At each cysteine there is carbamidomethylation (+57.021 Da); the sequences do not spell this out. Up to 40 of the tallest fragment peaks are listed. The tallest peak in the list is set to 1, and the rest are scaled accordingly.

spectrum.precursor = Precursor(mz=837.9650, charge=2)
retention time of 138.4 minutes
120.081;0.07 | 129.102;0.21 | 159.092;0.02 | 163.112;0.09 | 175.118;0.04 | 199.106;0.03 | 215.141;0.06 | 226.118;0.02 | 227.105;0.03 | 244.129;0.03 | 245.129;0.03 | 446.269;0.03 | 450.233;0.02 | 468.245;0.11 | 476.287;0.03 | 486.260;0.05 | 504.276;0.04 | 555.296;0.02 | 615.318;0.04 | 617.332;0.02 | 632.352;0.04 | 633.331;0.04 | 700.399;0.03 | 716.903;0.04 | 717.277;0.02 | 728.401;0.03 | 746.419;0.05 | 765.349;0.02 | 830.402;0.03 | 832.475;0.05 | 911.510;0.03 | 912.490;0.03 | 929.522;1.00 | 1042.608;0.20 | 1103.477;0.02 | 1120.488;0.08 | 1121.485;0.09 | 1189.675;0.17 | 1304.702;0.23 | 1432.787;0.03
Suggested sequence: ELKDFLPSLWASIR (0.99)
Modifications: none; Chemical formula: C79H123N19O21; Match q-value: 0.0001; Organism: Homo sapiens; Stretches of unproven order: E1-L2, S8-L9, A11-I13
Annotation:
120.081;0.07 "imm. F" | 129.102;0.21 "none" | 159.092;0.02 "imm. W" | 163.112;0.09 "none" | 175.118;0.04 "y1" | 199.106;0.03 "none" | 215.141;0.06 "a2" | 226.118;0.02 "none" | 227.105;0.03 "none" | 244.129;0.03 "int KD" | 245.129;0.03 "none" | 446.269;0.03 "y4" | 450.233;0.02 "none" | 468.245;0.11 "b4-H2O" | 476.287;0.03 "none" | 486.260;0.05 "b4" | 504.276;0.04 "none" | 555.296;0.02 "int PSLWA" | 615.318;0.04 "b5-H2O" | 617.332;0.02 "none" | 632.352;0.04 "y5" | 633.331;0.04 "b5" | 700.399;0.03 "none" | 716.903;0.04 "y12^2" | 717.277;0.02 "none" | 728.401;0.03 "b6-H2O" | 746.419;0.05 "b6" | 765.349;0.02 "none" | 830.402;0.03 "none" | 832.475;0.05 "y7" | 911.510;0.03 "y8-H2O" | 912.490;0.03 "b8-H2O" | 929.522;1.00 "y8" | 1042.608;0.20 "y9" | 1103.477;0.02 "none" | 1120.488;0.08 "none" | 1121.485;0.09 "none" | 1189.675;0.17 "y10" | 1304.702;0.23 "y11" | 1432.787;0.03 "y12"

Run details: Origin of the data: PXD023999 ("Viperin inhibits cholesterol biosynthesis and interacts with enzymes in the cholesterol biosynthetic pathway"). The biological source of the sample is Homo sapiens. Sample details: strain: HEK293T; material: cells; genotype: 3x-FLAG-viperin overexpression; treatment: anti-FLAG pull-down; extract: anti-FLAG immunoprecipitation. The sample was digested using trypsin. Recorded with HCD fragmentation (instrument: Orbitrap Fusion).